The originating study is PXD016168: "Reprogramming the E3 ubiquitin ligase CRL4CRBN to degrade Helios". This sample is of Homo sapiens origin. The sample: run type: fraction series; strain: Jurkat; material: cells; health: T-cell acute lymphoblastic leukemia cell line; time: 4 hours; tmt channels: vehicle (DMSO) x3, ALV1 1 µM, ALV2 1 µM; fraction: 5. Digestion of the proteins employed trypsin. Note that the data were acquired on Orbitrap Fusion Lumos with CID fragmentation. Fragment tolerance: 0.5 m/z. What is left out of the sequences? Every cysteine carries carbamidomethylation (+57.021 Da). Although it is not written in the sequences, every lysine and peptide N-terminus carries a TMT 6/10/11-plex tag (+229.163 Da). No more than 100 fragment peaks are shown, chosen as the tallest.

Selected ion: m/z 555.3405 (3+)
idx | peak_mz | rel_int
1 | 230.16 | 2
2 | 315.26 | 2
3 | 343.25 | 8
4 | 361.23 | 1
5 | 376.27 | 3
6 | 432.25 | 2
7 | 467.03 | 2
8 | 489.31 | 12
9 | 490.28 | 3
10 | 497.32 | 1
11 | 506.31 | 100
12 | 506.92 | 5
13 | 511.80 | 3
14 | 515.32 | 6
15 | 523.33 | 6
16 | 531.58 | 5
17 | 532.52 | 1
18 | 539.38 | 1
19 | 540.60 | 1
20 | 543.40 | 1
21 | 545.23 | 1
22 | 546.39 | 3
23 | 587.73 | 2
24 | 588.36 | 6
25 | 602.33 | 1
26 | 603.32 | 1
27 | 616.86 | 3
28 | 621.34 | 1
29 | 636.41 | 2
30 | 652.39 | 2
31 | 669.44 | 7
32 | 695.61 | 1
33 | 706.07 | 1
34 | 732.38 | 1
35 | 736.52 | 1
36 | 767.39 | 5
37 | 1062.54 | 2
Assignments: y1 376.27; y2 489.31; b8 2+ 588.36; y2 13C 490.28
Possible peptides:
1) FSQLVEELLK (90%)
Theoretical neutral mass: 1662.9962 Da
Precursor mass error: +2.1 ppm
Share of listed intensity explained: 12%
Bonds covered: 2 of 9
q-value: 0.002
Protein match: Breast cancer type 1 susceptibility protein (BRCA1, P38398)
Position in protein: 79-88
Taxon: Homo sapiens